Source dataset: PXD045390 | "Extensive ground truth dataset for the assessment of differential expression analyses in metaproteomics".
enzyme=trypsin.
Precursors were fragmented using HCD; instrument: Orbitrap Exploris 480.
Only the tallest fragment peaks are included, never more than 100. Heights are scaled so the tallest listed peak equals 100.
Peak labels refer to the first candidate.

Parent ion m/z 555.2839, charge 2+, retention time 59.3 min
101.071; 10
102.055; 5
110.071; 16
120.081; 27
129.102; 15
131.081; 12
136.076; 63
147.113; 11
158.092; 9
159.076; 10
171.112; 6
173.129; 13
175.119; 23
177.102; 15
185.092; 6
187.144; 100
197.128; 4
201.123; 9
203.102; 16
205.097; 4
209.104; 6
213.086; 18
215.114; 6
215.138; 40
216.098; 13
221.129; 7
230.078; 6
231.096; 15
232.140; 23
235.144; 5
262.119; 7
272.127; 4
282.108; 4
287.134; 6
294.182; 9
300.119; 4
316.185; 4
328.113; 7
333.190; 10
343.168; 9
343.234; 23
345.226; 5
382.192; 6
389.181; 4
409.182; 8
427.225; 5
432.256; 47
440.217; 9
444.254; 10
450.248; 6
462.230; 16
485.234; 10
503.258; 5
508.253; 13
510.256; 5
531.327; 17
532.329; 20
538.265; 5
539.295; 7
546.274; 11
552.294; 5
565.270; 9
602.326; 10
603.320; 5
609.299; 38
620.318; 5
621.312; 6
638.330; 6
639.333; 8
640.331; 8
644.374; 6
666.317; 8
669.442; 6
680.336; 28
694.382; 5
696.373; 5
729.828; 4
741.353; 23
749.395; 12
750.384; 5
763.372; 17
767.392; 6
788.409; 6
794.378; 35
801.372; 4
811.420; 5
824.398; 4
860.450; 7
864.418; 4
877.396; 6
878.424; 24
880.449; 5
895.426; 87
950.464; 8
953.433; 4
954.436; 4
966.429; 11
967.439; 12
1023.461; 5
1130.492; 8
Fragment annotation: 187.14 a2, 895.43 y8, 215.14 b2, 609.30 y5, 794.38 y7, 680.34 y6, 120.08 imm(F), 878.42 b8, 232.14 y2, 175.12 y1, 462.23 y4, 546.27 precursor-H2O(2+), 333.19 y3, 158.09 y1-NH3, 287.13 internal-TNA, 215.11 y2-NH3, 102.06 imm(E), 316.19 b3, 197.13 b2-H2O, 389.18 y7-NH3(2+)
First choice: TLTNAFETGR
ID confidence: very high, 99%
Elemental formula: C47H76N14O17 | Calculated monoisotopic mass: 1108.5513 Da | Explained intensity: 39% | Bond coverage: 8 of 9 | Precursor neutral mass: 1108.553 Da
Looks chimeric with: RGEPVSDPDSIVSM(ox)R, charge 3, m/z 554.27; its peaks: 508.25 y4, 539.30 b5, 741.35 b7, 953.43 b9